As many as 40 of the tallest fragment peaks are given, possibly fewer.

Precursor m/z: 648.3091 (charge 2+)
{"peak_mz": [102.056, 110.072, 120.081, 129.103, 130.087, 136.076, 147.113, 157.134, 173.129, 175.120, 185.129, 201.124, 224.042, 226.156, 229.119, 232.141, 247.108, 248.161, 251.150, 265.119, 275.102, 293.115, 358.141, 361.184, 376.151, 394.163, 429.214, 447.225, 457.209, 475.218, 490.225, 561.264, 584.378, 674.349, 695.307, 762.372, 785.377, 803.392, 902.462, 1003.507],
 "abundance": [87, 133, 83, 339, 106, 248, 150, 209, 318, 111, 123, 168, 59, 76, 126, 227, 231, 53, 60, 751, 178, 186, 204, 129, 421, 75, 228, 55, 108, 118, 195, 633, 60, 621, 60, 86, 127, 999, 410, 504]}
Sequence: EYTVELAEEGR, high
Modified residues: none; Calculated mass: 1294.6041 Da; Source protein: Mannitol-1-phosphate 5-dehydrogenase (mtlD, P42957); Location: 45-55; Species: Bacillus subtilis; Precursor neutral mass: 1294.604 Da; Stretches of unproven order: E1-Y2
Assignments: 102.056 (a1), 136.076 (imm Y), 157.134 (int LA-CO), 173.129 (int TV-CO), 175.120 (y1), 185.129 (int LA), 201.124 (int TV), 229.119 (int VE), 232.141 (y2), 265.119 (a2), 275.102 (b2-H2O), 293.115 (b2), 361.184 (y3), 376.151 (b3-H2O), 394.163 (b3), 475.218 (b4-H2O), 490.225 (y4), 561.264 (y5), 674.349 (y6), 785.377 (y7-H2O), 803.392 (y7), 902.462 (y8), 1003.507 (y9)

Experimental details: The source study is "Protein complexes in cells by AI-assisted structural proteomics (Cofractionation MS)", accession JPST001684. Sample species: Bacillus subtilis subsp. subtilis str. 168. Conditions of this sample: strain: 168. For digestion, trypsin was used. The spectra were recorded on Q Exactive.